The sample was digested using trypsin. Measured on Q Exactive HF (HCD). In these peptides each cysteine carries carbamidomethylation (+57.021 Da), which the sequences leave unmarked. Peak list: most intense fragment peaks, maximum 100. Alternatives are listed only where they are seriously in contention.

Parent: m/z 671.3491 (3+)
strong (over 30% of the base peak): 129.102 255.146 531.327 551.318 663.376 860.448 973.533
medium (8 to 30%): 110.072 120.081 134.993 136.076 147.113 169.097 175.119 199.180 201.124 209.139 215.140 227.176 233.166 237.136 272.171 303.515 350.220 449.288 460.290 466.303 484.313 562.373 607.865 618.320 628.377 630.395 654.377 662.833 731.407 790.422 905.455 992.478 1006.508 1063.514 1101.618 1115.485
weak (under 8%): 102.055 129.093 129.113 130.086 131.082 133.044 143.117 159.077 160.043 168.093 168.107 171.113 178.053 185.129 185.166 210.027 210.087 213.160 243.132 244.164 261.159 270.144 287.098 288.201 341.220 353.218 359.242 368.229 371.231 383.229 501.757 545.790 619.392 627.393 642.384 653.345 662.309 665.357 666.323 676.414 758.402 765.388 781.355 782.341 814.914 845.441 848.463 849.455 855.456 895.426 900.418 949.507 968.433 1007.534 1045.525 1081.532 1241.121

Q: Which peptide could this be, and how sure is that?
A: HVIVIGGGDTGTDCVATALR, 99%

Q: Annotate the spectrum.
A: 175.119 -> y1 +R; 288.201 -> y2 +L; 359.242 -> y3 +A; 460.290 -> y4 +T; 531.327 -> y5 +A; 630.395 -> y6 +V; 790.422 -> y7 +C; 905.455 -> y8 +D; 1006.508 -> y9 +T; 1063.514 -> y10 +G; 237.136 -> b2 +HV; 350.220 -> b3 +I; 449.288 -> b4 +V; 562.373 -> b5 +I; 619.392 -> b6 +G; 676.414 -> b7 +G; 848.463 -> b9 +GD; 949.507 -> b10 +T; 1045.525 -> y10-H2O; 209.139 -> a2; 287.098 -> int(GGGD); 110.072 -> imm H; 129.113 -> imm R; 133.044 -> imm C(cam)